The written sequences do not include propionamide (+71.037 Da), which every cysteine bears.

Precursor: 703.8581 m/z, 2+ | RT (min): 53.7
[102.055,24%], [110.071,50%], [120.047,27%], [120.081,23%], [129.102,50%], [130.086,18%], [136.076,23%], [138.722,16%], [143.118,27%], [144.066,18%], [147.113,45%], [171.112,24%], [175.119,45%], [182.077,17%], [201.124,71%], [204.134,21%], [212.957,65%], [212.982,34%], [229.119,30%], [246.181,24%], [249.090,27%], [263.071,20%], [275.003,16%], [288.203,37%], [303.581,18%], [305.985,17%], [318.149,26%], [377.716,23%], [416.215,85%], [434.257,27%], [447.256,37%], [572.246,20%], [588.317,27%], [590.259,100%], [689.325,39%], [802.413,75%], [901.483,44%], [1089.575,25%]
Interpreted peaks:
| m/z | ion |
|---|---|
| 147.113 | y1 +K |
| 204.134 | y2 +G |
| 416.215 | y4 +PD |
| 590.259 | y5 +C |
| 689.325 | y6 +V |
| 802.413 | y7 +L |
| 901.483 | y8 +V |
| 1089.575 | y10 +TS |
| 171.112 | b2 +GL |
| 318.149 | b3 +M[+15.9949] |
| 129.102 | y1-H2O |
| 130.086 | y1-NH3 |
| 572.246 | y5-H2O |
| 143.118 | a2 |
| 249.090 | int M[+15.9949]T |
Potential peptides:
1. GLM[+15.9949]TSVLVCPDGK - 99%
Modified residues: oxidation on M3 | Calculated monoisotopic mass: 1405.6945 Da | Bonds covered: 9 of 12 | Protein: Isocitrate dehydrogenase [NADP], mitochondrial (IDH2, Q04467) | Residues: 328-340 | Protein's organism: Bos taurus | Residues the ladder does not order: G1-L2, T4-S5, P10-D11

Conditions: Species of origin: Bos taurus. Conditions of this sample: strain: German Holstein; material: kidney cortex and medulla; medium: total mixed ration, 15% crude protein. The peptides result from digestion with trypsin. Instrument of acquisition: Q Exactive HF.